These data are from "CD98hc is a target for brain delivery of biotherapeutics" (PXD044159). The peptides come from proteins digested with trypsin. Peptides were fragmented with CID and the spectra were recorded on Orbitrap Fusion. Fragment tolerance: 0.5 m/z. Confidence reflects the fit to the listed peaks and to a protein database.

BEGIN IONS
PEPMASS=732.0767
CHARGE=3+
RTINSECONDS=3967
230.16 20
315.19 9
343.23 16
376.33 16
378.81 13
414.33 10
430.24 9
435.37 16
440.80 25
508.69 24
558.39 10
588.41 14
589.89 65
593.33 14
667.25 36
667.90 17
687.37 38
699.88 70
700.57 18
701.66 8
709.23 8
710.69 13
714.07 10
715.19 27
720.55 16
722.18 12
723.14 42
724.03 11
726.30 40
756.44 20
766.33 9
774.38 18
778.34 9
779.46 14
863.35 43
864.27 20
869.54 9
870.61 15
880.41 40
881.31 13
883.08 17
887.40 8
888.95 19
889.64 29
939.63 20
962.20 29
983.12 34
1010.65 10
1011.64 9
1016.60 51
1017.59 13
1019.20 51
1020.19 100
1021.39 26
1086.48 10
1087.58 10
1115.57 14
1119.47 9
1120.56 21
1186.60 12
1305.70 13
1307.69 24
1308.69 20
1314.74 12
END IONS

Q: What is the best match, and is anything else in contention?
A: [+229.1629]-SISAVSLEVAQPGPSNRPR
How sure: very strong

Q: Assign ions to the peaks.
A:
* 315.19 = y(5)++
* 880.41 = y(8)
* 440.80 = y(8)++
* 589.89 = y(11)++
* 1307.69 = y(12)
* 883.08 = y(17)++
* 939.63 = y(18)++
* 430.24 = b(2)
* 588.41 = b(4)
* 687.37 = b(5)
* 774.38 = b(6)
* 887.40 = b(7)
* 1016.60 = b(8)
* 1115.57 = b(9)
* 558.39 = b(9)++
* 1186.60 = b(10)
* 1314.74 = b(11)
* 962.20 = b(17)++
* 1010.65 = b(18)++
* 709.23 = y(6)-NH3
* 766.33 = y(7)-NH3
* 756.44 = b(6)-H2O
* 869.54 = b(7)-H2O
* 881.31 = y(8) isotope
* 1017.59 = b(8) isotope
* 1308.69 = y(12) isotope

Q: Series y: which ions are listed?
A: y5, y8, y11, y12, y17 and y18.

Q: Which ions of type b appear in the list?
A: b2, b4, b5, b6, b7, b8, b9, b10, b11, b17 and b18.

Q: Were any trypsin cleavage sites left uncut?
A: No.

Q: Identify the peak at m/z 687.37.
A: At m/z 687.37: b(5), corresponding to the first 5 residues (SISAV), charge 1+.